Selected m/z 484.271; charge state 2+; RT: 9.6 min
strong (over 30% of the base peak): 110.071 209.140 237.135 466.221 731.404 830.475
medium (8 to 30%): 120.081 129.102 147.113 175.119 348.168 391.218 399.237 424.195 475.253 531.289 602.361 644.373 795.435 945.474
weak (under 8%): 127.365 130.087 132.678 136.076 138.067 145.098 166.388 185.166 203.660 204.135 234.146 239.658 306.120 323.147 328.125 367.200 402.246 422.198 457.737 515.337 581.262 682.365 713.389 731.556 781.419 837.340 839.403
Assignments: 175.119 -> y(1), 515.337 -> y(5), 602.361 -> y(6), 731.404 -> y(7), 830.475 -> y(8), 237.135 -> b(2), 581.262 -> b(6), 713.389 -> y(7)-H2O, 348.168 -> b(3)-H2O, 209.140 -> a(2), 110.071 -> immonium H
Top candidate: HVESGALVR (confident)
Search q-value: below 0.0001 | Measured neutral mass: 966.527 Da | Order not shown by the fragments: G5-A6, L7-V8

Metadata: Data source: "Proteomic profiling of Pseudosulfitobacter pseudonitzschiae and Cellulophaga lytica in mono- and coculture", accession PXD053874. The study covers Cellulophaga lytica and Pseudosulfitobacter pseudonitzschiae. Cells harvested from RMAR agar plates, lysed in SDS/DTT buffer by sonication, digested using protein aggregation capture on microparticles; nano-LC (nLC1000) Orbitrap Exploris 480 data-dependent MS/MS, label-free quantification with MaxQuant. Experimental condition: material: cells from agar colonies; medium: RMAR agar (1.2% agar). Cleavage enzyme: trypsin. Precursors were fragmented using HCD; instrument: Orbitrap Exploris 480.